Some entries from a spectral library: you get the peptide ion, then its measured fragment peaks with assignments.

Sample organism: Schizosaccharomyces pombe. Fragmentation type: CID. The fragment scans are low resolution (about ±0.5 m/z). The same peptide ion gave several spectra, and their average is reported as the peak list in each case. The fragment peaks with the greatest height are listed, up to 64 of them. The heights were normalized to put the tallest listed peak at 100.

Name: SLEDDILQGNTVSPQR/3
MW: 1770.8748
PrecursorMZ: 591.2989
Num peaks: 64
173.10 5 a2
201.10 10 b2
301.60 7
303.30 5 y2
400.30 10 y3
421.00 7
476.60 6
484.80 10
487.30 47 y4
488.40 5 y4 iso1
493.80 9 y9^2
519.10 7
524.40 7
530.40 7
537.30 5
539.00 8
541.60 13
542.30 10 b5-H2O
546.60 6
549.90 11
550.50 28 y10^2
554.40 5
556.40 24
556.70 11
560.30 13 b5
561.70 6
563.10 5
564.50 12
564.90 11
570.20 8
571.50 12
573.20 24
574.10 13
575.50 10
579.40 43
581.60 58
634.50 27 b12-H2O^2
643.30 28 b12^2
655.40 10 b6-H2O or y12-H2O^2
667.90 16
673.10 18
674.30 6
679.90 5
687.00 11 b13^2
701.30 5
705.40 8
712.30 7
713.00 23 y13-H2O^2
717.60 6
722.80 8
724.90 6
757.10 7
763.80 5
768.20 15
769.30 15
774.50 5
777.40 100 y14-H2O^2
786.50 16 b7 or y14^2
833.00 5
835.00 6
840.60 5
841.70 5
920.50 5
967.60 5
Reliability: 99%

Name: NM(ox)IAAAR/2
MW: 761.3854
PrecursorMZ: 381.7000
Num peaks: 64
170.20 3
175.10 6 y1
181.10 11
182.10 3
187.20 4
198.20 2
215.10 4
228.20 2 y2-H2O
245.10 5 b2-NH3
246.20 8 y2
260.30 3
262.10 53 b2
287.00 3
288.20 3
291.10 3
307.20 3
311.20 5
317.20 15 y3
324.80 8 y6^2
329.30 3
330.10 3
332.70 33
341.10 13
343.10 3
343.80 3
344.90 3
346.00 4
346.70 5
347.10 3
348.10 3
349.80 16
352.20 4
355.90 5
357.20 3 b3-H2O
358.20 6 b3-NH3
359.40 6
360.00 3
362.90 16
364.00 27
364.70 38
369.60 5
370.30 3
372.00 41
372.90 62 precursor-H2O^2
373.80 3
375.10 36 b3
388.30 36 y4
429.30 4
430.20 3
435.20 2
446.30 7 b4
501.30 100 y5
502.30 6 y5 iso1
506.40 3
517.30 3 b5
531.40 3
534.30 5
545.30 4
547.20 3
548.20 11
571.40 2
576.40 3
592.40 6
658.40 3
Reliability: 99%

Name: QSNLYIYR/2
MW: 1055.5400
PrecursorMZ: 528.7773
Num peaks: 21
313.20 4 b3-NH3
338.20 9 y2
398.20 4
426.20 7 b4-NH3
451.30 10 y3
452.30 1 y3 iso1
457.40 3
510.10 3
511.20 4
512.10 1
516.30 1
518.30 1
519.80 100 precursor-H2O^2
520.50 11
589.20 7 b5-NH3
590.10 1 b5-NH3 iso1
614.30 18 y4
615.40 2 y4 iso1
702.30 4 b6-NH3
727.50 2 y5
841.50 2
Reliability: 99%

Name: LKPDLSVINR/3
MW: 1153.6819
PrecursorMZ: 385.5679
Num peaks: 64
129.10 6
175.20 3 y1
187.10 3
201.60 10 y3^2
213.10 3
241.20 2
242.20 7 b2
251.20 17 y4^2
261.20 2
275.30 4
284.20 3 b5^2
289.20 24 y2
294.80 11 y5^2
313.70 5
318.90 8 b6-H2O^2
327.70 12 b6^2
335.80 3
338.20 3
339.30 2
345.60 3
349.20 3
350.30 3
354.40 11
359.60 10
363.00 15
364.10 3
365.10 2
367.10 15
368.30 28 b7-H2O^2
369.00 7
370.20 2
373.70 8
375.90 10
377.20 53 b7^2
377.90 8
378.70 7
379.60 15 precursor-H2O^3
402.20 100 y3
403.30 9 y3 iso1
418.60 2
419.80 4
433.90 9 b8^2
439.30 2
448.30 14 y8-H2O^2
448.90 4
457.20 24 y8^2
457.90 4
470.40 2
472.00 3
491.00 2
501.30 25 y4
502.50 3
506.30 3
512.30 3
541.20 3
567.40 9 b5
588.30 4 y5
605.20 10
622.40 3
625.30 5
636.40 3 b6-H2O
654.40 17 b6
655.40 3 b6 iso1
753.40 11 b7
Reliability: 99%

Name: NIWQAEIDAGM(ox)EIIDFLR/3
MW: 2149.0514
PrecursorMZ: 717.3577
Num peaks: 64
288.20 10 y2
414.40 8
435.20 25 y3
503.90 6
515.20 9
520.20 9
542.20 8 b4
550.30 71 y4
551.40 19 y4 iso1
555.10 9
582.20 6
590.90 12 y10^2
613.40 17 b5
614.40 8
633.20 21
634.10 7
639.50 10 y11-H2O^2
645.40 8 y5-H2O
648.40 27 y11^2
649.40 7
663.40 100 y5
664.40 26 y5 iso1
673.20 7
687.20 14
688.10 10
725.20 9 b6-NH3
742.30 50 b6
743.30 15 b6 iso1
744.40 33 b13^2
746.40 9
769.20 13 y13^2
769.80 7
776.50 26 y6
777.40 11 y6 iso1
801.10 37 b14^2
801.90 6
804.80 11 y14^2
838.20 11
855.40 33 b7
856.50 12 b7 iso1
858.40 14 b15^2
859.20 9
861.50 6
869.00 11 y15^2
875.40 6
905.40 19 y7
906.40 7 y7 iso1
930.10 9
932.10 35 b16^2
932.80 14
953.00 10 y16-H2O^2
961.90 71 y16^2
962.30 54
963.10 11
970.50 12 b8
971.10 7
974.60 13
988.60 68 b17^2
989.10 31
1024.30 7
1041.50 9 b9
1109.60 9 y9
1374.40 16
1375.50 10
Reliability: 99%